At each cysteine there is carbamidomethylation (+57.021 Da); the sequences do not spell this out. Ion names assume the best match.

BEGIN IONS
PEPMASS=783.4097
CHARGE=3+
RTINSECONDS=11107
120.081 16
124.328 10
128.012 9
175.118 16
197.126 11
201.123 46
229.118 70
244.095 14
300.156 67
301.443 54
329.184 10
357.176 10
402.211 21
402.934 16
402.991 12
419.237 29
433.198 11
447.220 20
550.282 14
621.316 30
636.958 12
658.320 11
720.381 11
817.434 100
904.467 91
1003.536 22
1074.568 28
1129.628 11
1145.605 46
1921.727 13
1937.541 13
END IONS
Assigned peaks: y1 at 175.118; y3 at 419.237; y4 at 550.282; y5 at 621.316; y6 at 720.381; y7 at 817.434; y8 at 904.467; y9 at 1003.536; y10 at 1074.568; y11 at 1145.605; b2 at 229.118; b3 at 300.156; b4 at 447.220; y3-NH3 at 402.211; a2 at 201.123; internal PV at 197.126; internal LNE at 357.176; immonium F at 120.081
Proposed peptide: DLAFVGMLNEIAAVSPVAMPFR (very strong, 99%)
Modifications: none; Bonds covered: 13 of 21; Measured neutral mass: 2347.207 Da

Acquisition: The specimen is from Sus scrofa domesticus. Digestion was done with trypsin. Instrument and fragmentation method: Q Exactive HF, HCD.